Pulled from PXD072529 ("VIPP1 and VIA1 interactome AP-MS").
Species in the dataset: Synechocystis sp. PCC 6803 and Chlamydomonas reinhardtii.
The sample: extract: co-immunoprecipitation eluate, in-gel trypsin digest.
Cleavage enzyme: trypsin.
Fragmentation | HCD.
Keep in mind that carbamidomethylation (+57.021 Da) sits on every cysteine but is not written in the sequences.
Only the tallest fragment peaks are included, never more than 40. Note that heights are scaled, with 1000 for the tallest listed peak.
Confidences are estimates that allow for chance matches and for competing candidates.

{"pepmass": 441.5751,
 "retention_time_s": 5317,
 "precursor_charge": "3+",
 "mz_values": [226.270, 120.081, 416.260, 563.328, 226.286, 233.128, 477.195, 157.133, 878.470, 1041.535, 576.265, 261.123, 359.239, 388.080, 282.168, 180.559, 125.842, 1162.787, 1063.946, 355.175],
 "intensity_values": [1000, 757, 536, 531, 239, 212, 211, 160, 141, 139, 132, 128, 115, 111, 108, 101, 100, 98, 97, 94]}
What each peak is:
y3+ +LAR: 359.239
y4+ +G: 416.260
y5+ +F: 563.328
y5++: 282.168
y8+ +SEV: 878.470
y9+ +Y: 1041.535
a2+: 157.133
internal-PY-CO: 233.128
internal-PY: 261.123
internal-PYSE: 477.195
internal-PYSEV: 576.265
immonium F: 120.081
Best candidate: LAPYSEVFGLAR (prob. 0.90)
PTMs: none
Molecular formula: C62H95N15O17
Calculated monoisotopic mass: 1321.7030 Da
Mass error: +0.3 ppm
Matched intensity: 63%
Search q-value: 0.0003
Protein: Chlorophyll a-b binding protein CP29 (Lhcb4, Q93WD2)
Residues: 121-132
Taxon: Chlamydomonas reinhardtii
Measured neutral mass: 1321.703 Da
Order not shown by the fragments: L1-P3, S5-V7, L10-R12